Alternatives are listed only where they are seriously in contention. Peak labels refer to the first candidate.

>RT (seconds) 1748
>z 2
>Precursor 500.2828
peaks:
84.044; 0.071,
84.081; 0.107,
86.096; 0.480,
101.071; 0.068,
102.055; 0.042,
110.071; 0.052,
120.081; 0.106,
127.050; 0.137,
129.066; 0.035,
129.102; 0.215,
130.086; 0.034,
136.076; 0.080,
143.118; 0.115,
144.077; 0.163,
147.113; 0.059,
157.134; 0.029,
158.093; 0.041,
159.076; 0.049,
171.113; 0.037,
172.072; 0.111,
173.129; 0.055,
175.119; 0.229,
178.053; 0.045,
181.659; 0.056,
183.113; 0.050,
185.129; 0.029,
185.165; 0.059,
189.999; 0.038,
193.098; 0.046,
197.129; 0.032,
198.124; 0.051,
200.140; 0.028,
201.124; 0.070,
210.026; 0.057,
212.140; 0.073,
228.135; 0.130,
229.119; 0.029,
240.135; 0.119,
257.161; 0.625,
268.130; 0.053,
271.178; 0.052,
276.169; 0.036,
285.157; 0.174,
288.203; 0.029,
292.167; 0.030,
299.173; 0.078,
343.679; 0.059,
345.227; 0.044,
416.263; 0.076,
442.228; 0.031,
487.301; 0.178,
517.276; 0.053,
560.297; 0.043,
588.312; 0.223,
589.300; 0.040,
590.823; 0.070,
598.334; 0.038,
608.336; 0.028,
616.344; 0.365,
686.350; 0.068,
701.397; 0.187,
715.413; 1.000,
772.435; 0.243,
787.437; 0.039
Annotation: 257.161 is y2-NH3; 86.096 is imm(L/I); 772.435 is y7; 175.119 is y1; 588.312 is y5; 701.397 is y6; 228.135 is b3; 299.173 is b4; 101.071 is a2; 517.276 is y4; 271.178 is a4; 345.227 is y3; 158.093 is y1-NH3; 129.066 is b2; 200.140 is a3
Proposed peptides:
#1 GAVAIAD[Carbamidomethyl]AVR (0.90)
PTMs: carbamidomethylation on D7
Monoisotopic mass: 998.5509 Da
Explained intensity: 36%
Backbone bonds with an ion: 7 of 9
Protein's organism: Mus musculus
Neutral mass: 998.551 Da

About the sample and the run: The sample was sourced from Mus musculus. The sample: material: keratinocytes; genotype: Cre-inducible TurboID-MAP3K1 transgenic. Cleavage enzyme: trypsin. The fragmentation method was HCD, and the measurements were made on Orbitrap Eclipse.